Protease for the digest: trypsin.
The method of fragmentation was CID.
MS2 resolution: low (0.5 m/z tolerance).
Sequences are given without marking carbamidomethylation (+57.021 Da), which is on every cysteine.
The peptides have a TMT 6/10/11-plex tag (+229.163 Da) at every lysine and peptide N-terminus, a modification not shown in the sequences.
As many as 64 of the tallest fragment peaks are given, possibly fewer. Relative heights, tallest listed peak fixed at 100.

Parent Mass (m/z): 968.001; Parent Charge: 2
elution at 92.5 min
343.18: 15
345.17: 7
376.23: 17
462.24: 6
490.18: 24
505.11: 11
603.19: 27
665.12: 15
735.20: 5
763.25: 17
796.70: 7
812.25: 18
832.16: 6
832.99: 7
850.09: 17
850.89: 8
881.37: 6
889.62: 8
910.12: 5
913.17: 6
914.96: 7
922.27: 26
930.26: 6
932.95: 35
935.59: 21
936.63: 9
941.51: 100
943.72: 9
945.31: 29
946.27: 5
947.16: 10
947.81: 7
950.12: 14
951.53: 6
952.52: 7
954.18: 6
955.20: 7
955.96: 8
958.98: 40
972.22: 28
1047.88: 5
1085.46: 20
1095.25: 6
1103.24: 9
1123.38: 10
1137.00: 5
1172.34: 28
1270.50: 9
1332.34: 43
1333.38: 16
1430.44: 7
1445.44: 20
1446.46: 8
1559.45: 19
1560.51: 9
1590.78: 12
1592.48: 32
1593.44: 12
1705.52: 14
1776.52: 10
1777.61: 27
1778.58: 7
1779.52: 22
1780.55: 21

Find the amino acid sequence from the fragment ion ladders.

Precursor m/z = 968.001, charge = 2+, neutral mass = 1933.987 Da.

y series (read from the C-terminus; start 19.018, water plus a proton):
y1 376.23: +357.21 = K(+229.16)
y2 505.11: +128.88 = E
y3 665.12: +160.01 = C(+57.02)
y4 812.25: +147.13 = F
y5 972.22: +159.97 = C(+57.02)
y6 1085.46: +113.24 = L/I
y7 1172.34: +86.88 = S
y8 1332.34: +160.00 = C(+57.02)
y9 1445.44: +113.10 = L/I
y10 1592.48: +147.04 = F
Subtract the last y ion from the whole peptide (MH+): 342.51 = L/I with the terminal +229.16

Starting from a proton (1.007), the b series reads from the N-terminus:
b1 343.18: +342.17 = L/I with the terminal +229.16
b2 490.18: +147.00 = F
b3 603.19: +113.01 = L/I
b4 763.25: +160.06 = C(+57.02)
b(n) 1123.38: +360.13 = a stretch of undetermined residues
b(n) 1270.50: +147.12 = F
b(n) 1430.44: +159.94 = C(+57.02)
b(n) 1559.45: +129.01 = E
From: last b ion; to: whole peptide (MH+ - H2O); difference: 357.53 = K(+229.16)

The sequence assigned to this spectrum is LFLCSICFCEK, and its computed mass is 1933.987 Da. The ladders do not distinguish L from I.

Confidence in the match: very high
Fragment ions: {"b(1)": 343.18, "y(1)": 376.23, "a(2)": 462.24, "b(2)": 490.18, "y(2)": 505.11, "b(3)": 603.19, "y(3)": 665.12, "a(4)": 735.20, "b(4)": 763.25, "y(10)^2": 796.70, "y(4)": 812.25, "b(5)-H2O": 832.16, "b(6)-H2O": 945.31, "b(6)-H2O M+1": 946.27, "y(5)-H2O": 954.18, "y(5)-NH3": 955.20, "parent-H2O^2": 958.98, "y(5)": 972.22, "y(6)": 1085.46, "b(7)": 1123.38, "y(7)": 1172.34, "b(8)": 1270.50, "y(8)": 1332.34, "y(8) M+1": 1333.38, "b(9)": 1430.44, "y(9)": 1445.44, "y(9) M+1": 1446.46, "b(10)": 1559.45, "b(10) M+1": 1560.51, "y(10)": 1592.48, "y(10) M+1": 1593.44}